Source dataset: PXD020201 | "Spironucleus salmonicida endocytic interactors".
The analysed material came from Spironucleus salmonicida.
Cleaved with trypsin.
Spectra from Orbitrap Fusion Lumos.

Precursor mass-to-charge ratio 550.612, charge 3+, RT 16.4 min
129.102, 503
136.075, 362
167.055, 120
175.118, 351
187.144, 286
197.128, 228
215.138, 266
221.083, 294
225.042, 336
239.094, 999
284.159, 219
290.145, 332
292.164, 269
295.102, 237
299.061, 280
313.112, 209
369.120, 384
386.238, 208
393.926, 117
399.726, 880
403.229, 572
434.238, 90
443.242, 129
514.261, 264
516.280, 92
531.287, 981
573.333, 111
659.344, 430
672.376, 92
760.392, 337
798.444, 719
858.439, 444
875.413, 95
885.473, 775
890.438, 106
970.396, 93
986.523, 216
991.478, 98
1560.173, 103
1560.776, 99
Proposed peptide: YKIQQNDTQQIDR (prob. 98%)
Mods: none; Theoretical neutral mass: 1648.8169 Da; Share of listed intensity explained: 34%; Bond coverage: 8 of 12; Organism: Spironucleus salmonicida; Order taken from the database: Y1-K2, I3-N6
Annotation: y(1) at 175.118; y(2) at 290.145; y(3) at 403.229; y(4) at 531.287; y(5) at 659.344; y(6) at 760.392; y(7) at 875.413; b(2) at 292.164; b(7) at 890.438; b(8) at 991.478; y(4)-17 at 514.261; b(4)-17 at 516.280; imm Y at 136.075